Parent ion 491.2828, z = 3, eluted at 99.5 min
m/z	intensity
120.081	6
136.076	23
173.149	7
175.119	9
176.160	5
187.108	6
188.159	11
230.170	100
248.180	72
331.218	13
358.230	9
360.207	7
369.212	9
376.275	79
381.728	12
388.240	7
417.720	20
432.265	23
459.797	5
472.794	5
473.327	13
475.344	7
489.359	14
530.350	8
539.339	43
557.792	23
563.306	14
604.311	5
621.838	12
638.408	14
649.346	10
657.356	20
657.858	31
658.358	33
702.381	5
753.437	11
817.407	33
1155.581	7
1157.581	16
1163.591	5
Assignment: [TMT6plex]-TTMRDVYK[TMT6plex]
Assignment confidence: 99%
Mods: a TMT 6/10/11-plex tag on the N-terminus and a TMT 6/10/11-plex tag on K8
Molecular formula: C59[13C]8H112N14[15N]2O18S
Calculated mass: 1470.8270 Da
Share of listed intensity explained: 51%
Bonds covered: 7 of 7
Measured neutral mass: 1470.827 Da
Order taken from the database: none
Explained peaks: 136.076 immonium Y | 230.170 intact tag | 331.218 b1 | 360.207 b4++ | 376.275 y1 | 417.720 b5++ | 432.265 b2 | 539.339 y2 | 563.306 b3 | 638.408 y3 | 702.381 b4-NH3 | 753.437 y4 | 817.407 b5-NH3

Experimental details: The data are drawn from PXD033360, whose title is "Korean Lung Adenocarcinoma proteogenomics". Organism: Homo sapiens. Recorded for this sample: material: lung tissue; clinical group: never-smoker lung adenocarcinoma without EGFR or ALK alteration; extract: tryptic peptides, high-pH reversed-phase fraction, global proteome; fraction: 1. For digestion, trypsin was used. The fragmentation method was HCD, and the measurements were made on Q Exactive.